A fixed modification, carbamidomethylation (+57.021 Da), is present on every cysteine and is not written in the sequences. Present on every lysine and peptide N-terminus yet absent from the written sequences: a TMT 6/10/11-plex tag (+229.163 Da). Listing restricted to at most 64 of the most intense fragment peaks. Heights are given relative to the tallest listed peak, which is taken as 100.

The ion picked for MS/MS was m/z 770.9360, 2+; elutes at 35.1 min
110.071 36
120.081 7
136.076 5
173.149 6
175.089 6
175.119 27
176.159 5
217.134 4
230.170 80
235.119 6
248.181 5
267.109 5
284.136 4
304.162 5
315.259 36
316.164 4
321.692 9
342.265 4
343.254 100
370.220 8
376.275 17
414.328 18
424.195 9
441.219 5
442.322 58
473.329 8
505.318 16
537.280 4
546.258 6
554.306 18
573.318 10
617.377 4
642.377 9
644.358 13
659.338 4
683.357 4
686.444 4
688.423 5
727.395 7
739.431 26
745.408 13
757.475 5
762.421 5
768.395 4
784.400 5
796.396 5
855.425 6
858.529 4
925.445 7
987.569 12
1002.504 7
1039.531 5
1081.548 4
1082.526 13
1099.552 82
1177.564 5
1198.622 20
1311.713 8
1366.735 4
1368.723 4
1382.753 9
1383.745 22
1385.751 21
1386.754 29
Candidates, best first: {"LVPFATELHER": "very high"}
Modifications: only the fixed ones | Formula: C68[13C]4H114N17[15N]O19 | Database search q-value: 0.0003 | Source protein: Apolipoprotein A-IV (APOA4, P06727) | Residues: 80-90 | Organism: Homo sapiens | Neutral mass: 1539.857 Da | Order not shown by the fragments: none
Identified fragments:
110.071 36 H immonium
120.081 7 F immonium
136.076 5 ?
173.149 6 ?
175.089 6 ?
175.119 27 y1
176.159 5 ?
217.134 4 ?
230.170 80 intact tag
235.119 6 ?
248.181 5 ?
267.109 5 int HE
284.136 4 ?
304.162 5 y2
315.259 36 a1
316.164 4 int PFA
321.692 9 ?
342.265 4 ?
343.254 100 b1
370.220 8 ?
376.275 17 ?
414.328 18 a2
424.195 9 y3-NH3
441.219 5 y3
442.322 58 b2
473.329 8 ?
505.318 16 ?
537.280 4 y4-NH3
546.258 6 int PFATE
554.306 18 y4
573.318 10 ?
617.377 4 ?
642.377 9 ?
644.358 13 ?
659.338 4 int PFATEL
683.357 4 ?
686.444 4 b4
688.423 5 ?
727.395 7 ?
739.431 26 ?
745.408 13 ?
757.475 5 b5
762.421 5 prec-NH3++
768.395 4 ?
784.400 5 y6
796.396 5 ?
855.425 6 y7
858.529 4 b6
925.445 7 ?
987.569 12 b7
1002.504 7 y8
1039.531 5 ?
1081.548 4 y9-H2O
1082.526 13 y9-NH3
1099.552 82 y9
1177.564 5 ?
1198.622 20 y10
1311.713 8 ?
1366.735 4 ?
1368.723 4 ?
1382.753 9 ?
1383.745 22 ?
1385.751 21 ?
1386.754 29 ?

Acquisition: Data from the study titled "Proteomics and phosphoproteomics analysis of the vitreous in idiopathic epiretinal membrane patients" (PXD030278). The sample was obtained from Homo sapiens. Conditions of this sample: material: vitreous humor. Proteolytic enzyme: trypsin. The spectra come from Orbitrap Exploris 480, and fragmentation was by HCD.